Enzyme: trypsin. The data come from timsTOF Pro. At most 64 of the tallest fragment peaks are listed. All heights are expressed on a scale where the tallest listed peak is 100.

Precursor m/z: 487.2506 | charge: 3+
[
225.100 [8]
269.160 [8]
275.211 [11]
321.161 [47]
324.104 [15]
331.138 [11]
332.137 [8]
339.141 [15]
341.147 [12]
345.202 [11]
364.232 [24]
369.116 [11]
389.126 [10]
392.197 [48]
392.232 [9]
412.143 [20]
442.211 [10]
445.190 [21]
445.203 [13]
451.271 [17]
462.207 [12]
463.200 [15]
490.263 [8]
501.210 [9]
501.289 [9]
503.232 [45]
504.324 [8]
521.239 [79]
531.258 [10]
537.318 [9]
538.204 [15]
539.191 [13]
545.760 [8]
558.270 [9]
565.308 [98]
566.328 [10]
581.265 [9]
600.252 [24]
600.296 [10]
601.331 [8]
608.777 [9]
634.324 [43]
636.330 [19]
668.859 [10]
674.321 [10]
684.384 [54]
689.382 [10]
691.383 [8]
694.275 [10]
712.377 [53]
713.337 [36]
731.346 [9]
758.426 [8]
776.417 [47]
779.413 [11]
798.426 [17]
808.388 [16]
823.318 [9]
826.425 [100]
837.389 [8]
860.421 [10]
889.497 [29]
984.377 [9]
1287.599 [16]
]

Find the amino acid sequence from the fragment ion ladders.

Charge 3+ and m/z 487.2506 put the neutral mass of the precursor at 1458.730 Da.

The y series goes from the C-terminus, and its starting value is water plus a proton (19.018):
y2 321.161: +302.143 = perhaps C(+71.04) + K (order unknown)
y3 392.197: +71.036 = A
y4 521.239: +129.042 = E
y5 634.324: +113.085 = L/I
Delta (MH+ - last y): 825.41 = a stretch of undetermined residues

b series | from N-terminus | start H+ (1.007):
b? 364.232: +363.225 = a stretch of undetermined residues
b? 451.271: +87.039 = S
b? 565.308: +114.037 = tentatively N, or G + G
b? 712.377: +147.069 = F
b? 826.425: +114.048 = N

Together the steps give [363.225]S[114.037]FNLEA[302.143], with each open stretch written as its mass. Each L may be isoleucine.

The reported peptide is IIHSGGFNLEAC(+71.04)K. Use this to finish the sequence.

Gap 363.225 -> IIH (363.227)
Gap 114.037 -> GG (114.043)
Gap 302.143 -> C(+71.04)K (302.141)
Whole peptide: calculated 1458.729 Da, measured 1458.730.

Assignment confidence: firm, 99%
Annotated peaks:
internal HS	225.100
y2	321.161
internal HSGG	339.141
b3	364.232
y3	392.197
b4	451.271
y4-H2O	503.232
y4	521.239
a6	537.318
b6	565.308
y11-NH3++	608.777
y5	634.324
a7	684.384
b7	712.377
y6-NH3	731.346
a8	798.426
b8	826.425